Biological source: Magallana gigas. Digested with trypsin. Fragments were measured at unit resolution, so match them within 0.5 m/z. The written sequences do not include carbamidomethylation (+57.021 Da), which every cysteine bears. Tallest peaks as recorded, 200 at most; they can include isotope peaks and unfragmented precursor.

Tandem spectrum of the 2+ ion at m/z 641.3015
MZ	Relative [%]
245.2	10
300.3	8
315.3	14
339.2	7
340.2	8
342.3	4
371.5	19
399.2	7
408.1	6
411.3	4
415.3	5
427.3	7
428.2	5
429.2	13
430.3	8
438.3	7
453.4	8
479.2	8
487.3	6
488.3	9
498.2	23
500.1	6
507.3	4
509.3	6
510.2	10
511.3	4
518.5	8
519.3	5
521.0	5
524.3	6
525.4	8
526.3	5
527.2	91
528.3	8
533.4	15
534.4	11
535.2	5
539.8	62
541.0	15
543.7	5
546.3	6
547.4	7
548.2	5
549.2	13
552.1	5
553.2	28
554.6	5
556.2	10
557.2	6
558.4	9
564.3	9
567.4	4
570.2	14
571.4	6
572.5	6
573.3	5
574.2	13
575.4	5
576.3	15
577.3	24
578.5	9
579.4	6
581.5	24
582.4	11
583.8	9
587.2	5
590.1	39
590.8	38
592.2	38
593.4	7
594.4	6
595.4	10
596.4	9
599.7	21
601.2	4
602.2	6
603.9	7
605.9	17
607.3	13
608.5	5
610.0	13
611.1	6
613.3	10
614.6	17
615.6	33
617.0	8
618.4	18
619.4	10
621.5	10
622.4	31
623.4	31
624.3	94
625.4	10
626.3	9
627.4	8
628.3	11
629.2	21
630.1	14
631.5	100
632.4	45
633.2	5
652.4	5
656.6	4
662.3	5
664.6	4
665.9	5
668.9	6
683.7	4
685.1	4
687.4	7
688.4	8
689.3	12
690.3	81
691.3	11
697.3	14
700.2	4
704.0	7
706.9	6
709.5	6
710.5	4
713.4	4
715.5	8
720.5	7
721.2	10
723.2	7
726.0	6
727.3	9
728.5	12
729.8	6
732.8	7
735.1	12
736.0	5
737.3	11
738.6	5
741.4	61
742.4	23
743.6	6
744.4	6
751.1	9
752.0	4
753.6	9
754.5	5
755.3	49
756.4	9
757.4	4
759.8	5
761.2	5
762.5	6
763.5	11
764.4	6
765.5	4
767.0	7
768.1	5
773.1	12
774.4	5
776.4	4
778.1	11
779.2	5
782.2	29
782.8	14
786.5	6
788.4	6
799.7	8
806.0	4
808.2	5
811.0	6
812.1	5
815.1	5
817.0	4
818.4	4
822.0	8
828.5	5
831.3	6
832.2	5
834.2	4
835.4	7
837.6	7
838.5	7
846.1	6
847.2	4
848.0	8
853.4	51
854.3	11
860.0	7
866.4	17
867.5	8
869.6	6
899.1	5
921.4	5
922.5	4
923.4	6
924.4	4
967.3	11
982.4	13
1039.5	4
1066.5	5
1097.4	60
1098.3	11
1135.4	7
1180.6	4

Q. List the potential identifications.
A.
* AIDEYYPDPAK (near certain, 99%)

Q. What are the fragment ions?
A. 300.3: b3, 315.3: y3, 429.2: b4, 509.3: y5-H2O, 510.2: y5-NH3, 511.3: y5-NH3 iso1, 527.2: y5, 528.3: y5 iso1, 549.2: y9 2+, 574.2: b5-H2O, 592.2: b5, 605.9: y10 2+, 690.3: y6, 691.3: y6 iso1, 737.3: b6-H2O, 755.3: b6, 756.4: b6 iso1, 853.4: y7, 854.3: y7 iso1, 967.3: b8, 982.4: y8, 1097.4: y9, 1098.3: y9 iso1, 1135.4: b10